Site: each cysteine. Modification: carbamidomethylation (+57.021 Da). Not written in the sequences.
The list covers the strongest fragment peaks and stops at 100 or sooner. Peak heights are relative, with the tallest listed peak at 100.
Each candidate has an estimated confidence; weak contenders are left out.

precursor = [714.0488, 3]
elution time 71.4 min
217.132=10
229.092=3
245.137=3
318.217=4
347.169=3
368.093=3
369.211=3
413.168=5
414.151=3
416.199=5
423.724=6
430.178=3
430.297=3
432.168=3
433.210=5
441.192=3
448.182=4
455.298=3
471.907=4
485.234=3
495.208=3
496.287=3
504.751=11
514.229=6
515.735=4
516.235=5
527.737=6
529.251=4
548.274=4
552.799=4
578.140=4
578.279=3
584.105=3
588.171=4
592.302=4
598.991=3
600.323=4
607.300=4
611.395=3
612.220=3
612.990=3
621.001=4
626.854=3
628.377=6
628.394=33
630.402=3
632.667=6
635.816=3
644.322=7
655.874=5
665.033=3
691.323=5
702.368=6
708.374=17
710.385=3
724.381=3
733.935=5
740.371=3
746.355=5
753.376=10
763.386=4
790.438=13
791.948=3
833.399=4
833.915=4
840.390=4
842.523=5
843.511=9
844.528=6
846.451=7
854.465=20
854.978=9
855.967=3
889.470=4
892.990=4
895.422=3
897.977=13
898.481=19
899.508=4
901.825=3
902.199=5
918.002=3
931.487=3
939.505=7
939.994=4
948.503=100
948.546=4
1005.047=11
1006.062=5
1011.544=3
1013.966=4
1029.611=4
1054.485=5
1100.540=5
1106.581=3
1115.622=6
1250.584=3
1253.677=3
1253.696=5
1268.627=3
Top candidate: MITSQDVLHSWTIPTLGLK (prob. 0.99)
Chemical formula: C97H158N24O28S; Calculated mass: 2139.1398 Da; Error: -7.1 ppm; Matched intensity: 47%; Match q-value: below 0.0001; Cleavage: one end was not made by the enzyme; Order taken from the database: D6-L8, S10-W11, T12-I13, P14-T15, L16-K19
Ion assignments:
a2 217.132
PTLG internal 369.211
y4 430.297
TSQD internal 432.168
b4 433.210
y16(3+) 598.991
y11(2+) 626.854
y6 628.394
y17(3+) 632.667
b12-18(2+) 691.323
precursor-17(3+) 708.374
y14(2+) 790.438
y8 842.523
y15(2+) 854.465
y16-17(2+) 889.470
y16(2+) 897.977
y16(2+) isotope 898.481
y17-18(2+) 939.505
y17-17(2+) 939.994
y17(2+) 948.503
y18(2+) 1005.047
y10 1115.622

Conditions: Sample details: organism: Macaca fascicularis; material: sperm. Digested with trypsin. Data acquired on timsTOF Pro.